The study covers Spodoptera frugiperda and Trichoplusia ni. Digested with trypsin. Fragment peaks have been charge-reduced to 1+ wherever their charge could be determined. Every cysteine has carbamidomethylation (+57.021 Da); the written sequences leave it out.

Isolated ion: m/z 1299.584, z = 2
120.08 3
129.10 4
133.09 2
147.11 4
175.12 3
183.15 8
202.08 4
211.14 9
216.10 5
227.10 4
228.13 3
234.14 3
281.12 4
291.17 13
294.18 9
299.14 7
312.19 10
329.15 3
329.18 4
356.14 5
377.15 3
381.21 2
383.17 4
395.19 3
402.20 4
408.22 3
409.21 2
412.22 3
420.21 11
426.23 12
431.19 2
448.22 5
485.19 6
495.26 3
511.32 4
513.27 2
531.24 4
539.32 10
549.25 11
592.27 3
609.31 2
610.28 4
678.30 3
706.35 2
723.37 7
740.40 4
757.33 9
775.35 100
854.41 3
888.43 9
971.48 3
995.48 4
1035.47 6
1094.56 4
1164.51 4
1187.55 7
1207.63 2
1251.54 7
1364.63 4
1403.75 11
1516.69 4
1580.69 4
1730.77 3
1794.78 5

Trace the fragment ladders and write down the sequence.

The neutral mass is 2597.153 Da for the 2+ precursor at m/z 1299.584.

Take water plus a proton (19.018) as the start and read the y series from the C-terminus:
y1 147.11: +128.09 = K
y2 234.14: +87.03 = S
y3 291.17: +57.03 = G
y4 420.21: +129.04 = E
y5 549.25: +129.04 = E
y6 678.30: +129.05 = E
y7 775.35: +97.05 = P
y8 888.43: +113.08 = L/I
y9 1035.47: +147.04 = M(+15.99)
y10 1164.51: +129.04 = E
y11 1251.54: +87.03 = S
y12 1364.63: +113.09 = L/I
y14 1580.69: +216.06 = a gap that could be D + T, or E + S
Last y -> MH+ (whole peptide): 1017.47 = a gap of unknown composition

Reading the b ions from the N-terminus, with a proton (1.007) as the start:
b2 202.08: +201.07 = a gap that could be N + S
b3 299.14: +97.06 = P
b4 412.22: +113.08 = L/I
b5 513.27: +101.05 = T
b7 740.40: +227.13 = a gap that could be A + R, or L/I + N, or Q + V

Across the two ladders, b 740.40 to the complement of y 1580.69: 278.08 = a gap that could be D + Y, or M + M(+15.99)

Combined: [201.07 Da]PLT[227.13 Da][278.08 Da][216.06 Da]LSEM[Oxidation]LPEEEGSK. These steps give only the mass of each gap. L stands for leucine or isoleucine, which have the same mass.

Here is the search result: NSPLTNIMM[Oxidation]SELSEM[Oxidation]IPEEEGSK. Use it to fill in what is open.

NS accounts for the 201.07 gap (calc. 201.075).
NI accounts for the 227.13 gap (calc. 227.127).
MM[Oxidation] accounts for the 278.08 gap (calc. 278.076).
SE accounts for the 216.06 gap (calc. 216.075).
The whole peptide comes to 2597.155 Da, against 2597.153 measured.

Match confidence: 0.95
Other candidates: NSPLTNIM[Oxidation]MSELSEM[Oxidation]IPEEEGSK 0.05
Peak annotations, assuming the first:
129.10  y1-H2O
147.11  y1
183.15  int PL-CO
202.08  b2
211.14  int PL
216.10  int TN
227.10  int PE
228.13  int NI
234.14  y2
281.12  b3-H2O
291.17  y3
294.18  int PLT-H2O
299.14  b3
312.19  int PLT
329.18  int LTN
356.14  int PEE
395.19  b4-NH3
402.20  y4-H2O
412.22  b4
420.21  y4
426.23  int PLTN
485.19  int PEEE
495.26  b5-H2O
513.27  b5
531.24  y5-H2O
539.32  int PLTNI
549.25  y5
609.31  b6-H2O
610.28  b6-NH3
678.30  y6
723.37  b7-NH3
740.40  b7
757.33  y7-H2O
775.35  y7
854.41  b8-NH3
888.43  y8
1035.47  y9
1164.51  y10
1187.55  y11-CH4SO
1251.54  y11
1364.63  y12
1516.69  y14-CH4SO
1580.69  y14
1794.78  y16-CH4SO